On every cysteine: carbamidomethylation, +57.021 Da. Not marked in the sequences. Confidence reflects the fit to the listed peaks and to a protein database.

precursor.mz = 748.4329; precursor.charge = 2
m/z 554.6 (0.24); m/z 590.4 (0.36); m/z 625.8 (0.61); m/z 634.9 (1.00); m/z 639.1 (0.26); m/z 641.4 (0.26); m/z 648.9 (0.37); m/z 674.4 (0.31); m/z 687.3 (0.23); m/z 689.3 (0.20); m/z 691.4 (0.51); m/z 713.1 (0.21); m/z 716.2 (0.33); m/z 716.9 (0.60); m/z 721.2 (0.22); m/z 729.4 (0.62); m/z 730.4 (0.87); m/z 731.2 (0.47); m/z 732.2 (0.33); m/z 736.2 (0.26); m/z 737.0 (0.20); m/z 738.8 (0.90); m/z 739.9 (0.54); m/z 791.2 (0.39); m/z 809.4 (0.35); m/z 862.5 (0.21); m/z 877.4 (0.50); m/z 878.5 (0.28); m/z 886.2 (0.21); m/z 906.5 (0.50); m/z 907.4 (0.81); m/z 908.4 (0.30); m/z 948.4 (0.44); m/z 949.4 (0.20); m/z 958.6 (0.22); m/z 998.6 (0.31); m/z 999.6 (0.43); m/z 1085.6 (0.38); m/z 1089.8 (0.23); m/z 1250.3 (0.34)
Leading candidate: LLLAHASSISLQSR
Estimated confidence: 90%
Modifications: none | Formula: C65H114N20O20 | Theoretical neutral mass: 1494.8518 Da | Matched intensity: 17% | Measured neutral mass: 1494.851 Da | Order not shown by the fragments: L1-A4, S7-I9, S10-R14
Peak identities: {"y8": 877.4, "b9": 906.5, "y9": 948.4, "y10": 1085.6, "y5": 590.4, "y8+i": 878.5, "y9+i": 949.4}

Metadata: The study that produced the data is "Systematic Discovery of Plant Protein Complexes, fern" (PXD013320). The specimen is from Ceratopteris richardii. Sample details: run type: fraction series; material: frond extract; extract: native extract, size exclusion chromatography. Proteins were cut into peptides with trypsin. Which instrument? Orbitrap Fusion. Fragment tolerance: 0.5 m/z.